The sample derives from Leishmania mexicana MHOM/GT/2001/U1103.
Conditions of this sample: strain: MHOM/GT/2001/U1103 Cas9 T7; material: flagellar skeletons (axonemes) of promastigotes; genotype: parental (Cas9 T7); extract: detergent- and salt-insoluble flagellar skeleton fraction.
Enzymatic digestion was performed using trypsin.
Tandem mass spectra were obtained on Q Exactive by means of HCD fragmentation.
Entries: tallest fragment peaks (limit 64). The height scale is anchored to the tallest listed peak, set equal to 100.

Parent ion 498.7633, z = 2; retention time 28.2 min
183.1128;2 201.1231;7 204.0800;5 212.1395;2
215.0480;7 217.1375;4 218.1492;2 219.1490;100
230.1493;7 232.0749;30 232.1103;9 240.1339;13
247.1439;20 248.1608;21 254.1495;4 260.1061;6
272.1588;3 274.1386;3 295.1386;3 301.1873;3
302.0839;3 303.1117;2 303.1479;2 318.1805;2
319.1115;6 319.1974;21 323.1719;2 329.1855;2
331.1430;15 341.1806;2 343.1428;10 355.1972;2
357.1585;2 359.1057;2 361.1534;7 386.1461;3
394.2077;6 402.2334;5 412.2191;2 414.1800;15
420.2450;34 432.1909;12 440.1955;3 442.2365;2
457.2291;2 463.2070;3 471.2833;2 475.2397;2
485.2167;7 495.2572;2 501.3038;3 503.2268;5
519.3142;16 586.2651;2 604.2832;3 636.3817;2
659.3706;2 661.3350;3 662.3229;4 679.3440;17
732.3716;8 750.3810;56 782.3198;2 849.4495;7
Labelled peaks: 248.16 (y2), 319.20 (y3), 420.25 (y4), 519.31 (y5), 679.34 (y6), 750.38 (y7), 849.45 (y8), 247.14 (b2), 318.18 (b3), 230.15 (y2-18), 301.19 (y3-18), 402.23 (y4-18), 501.30 (y5-18), 661.34 (y6-18), 662.32 (y6-17), 732.37 (y7-18), 219.15 (a2), 183.11 (internal-VT-18), 201.12 (internal-VT), 204.08 (internal-AC(+57.02)-28), 232.07 (internal-AC(+57.02)), 232.11 (internal-C(+57.02)V-28), 254.15 (internal-VTA-18), 260.11 (internal-C(+57.02)V), 272.16 (internal-VTA), 274.14 (internal-TAT), 331.14 (internal-VAC(+57.02)), 343.14 (internal-C(+57.02)VT-18), 361.15 (internal-C(+57.02)VT), 432.19 (internal-AC(+57.02)VT)
Sequence: FVAC(+57.02)VTATK - 0.99
Molecular formula: C44H73N11O13S
Explained intensity: 79%
Bond coverage: 7 of 8
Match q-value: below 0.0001
From protein: MIF4G domain-containing protein (LMXM_36_6060, E9AU41)
Organism: Leishmania mexicana